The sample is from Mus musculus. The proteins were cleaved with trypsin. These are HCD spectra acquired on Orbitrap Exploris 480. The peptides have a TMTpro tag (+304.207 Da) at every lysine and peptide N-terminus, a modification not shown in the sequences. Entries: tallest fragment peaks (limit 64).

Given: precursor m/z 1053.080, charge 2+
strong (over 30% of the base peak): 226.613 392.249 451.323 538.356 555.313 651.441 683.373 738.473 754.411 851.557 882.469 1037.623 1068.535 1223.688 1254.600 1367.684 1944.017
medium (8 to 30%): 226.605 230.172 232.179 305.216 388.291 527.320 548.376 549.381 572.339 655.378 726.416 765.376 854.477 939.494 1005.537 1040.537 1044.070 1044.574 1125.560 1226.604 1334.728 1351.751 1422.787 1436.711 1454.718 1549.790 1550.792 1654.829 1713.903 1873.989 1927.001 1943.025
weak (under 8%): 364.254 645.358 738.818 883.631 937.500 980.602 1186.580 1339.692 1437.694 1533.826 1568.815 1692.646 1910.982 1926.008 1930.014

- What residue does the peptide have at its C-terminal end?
  It is lysine (K).

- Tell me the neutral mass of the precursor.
  The value is 2104.145 Da, the product of (m/z − 1.00728) and 2.

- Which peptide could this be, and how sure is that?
  SYQAQGEGEISLSK [0.99]

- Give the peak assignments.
  305.216 is intact tag, 364.254 is a1, 392.249 is b1, 451.323 is y1, 527.320 is a2, 538.356 is y2, 555.313 is b2, 651.441 is y3, 655.378 is a3, 683.373 is b3, 726.416 is a4, 738.473 is y4, 754.411 is b4, 851.557 is y5, 854.477 is a5, 882.469 is b5, 939.494 is b6, 980.602 is y6, 1037.623 is y7, 1040.537 is a7, 1044.070 is parent-H2O++, 1044.574 is parent-NH3++, 1068.535 is b7, 1125.560 is b8, 1223.688 is y9, 1226.604 is a9, 1254.600 is b9, 1334.728 is y10-NH3, 1339.692 is a10, 1351.751 is y10, 1367.684 is b10, 1422.787 is y11, 1436.711 is b11-H2O, 1437.694 is b11-NH3, 1454.718 is b11, 1533.826 is y12-NH3, 1549.790 is b12-H2O, 1550.792 is b12-H2O 13C, 1654.829 is b13, 1713.903 is y13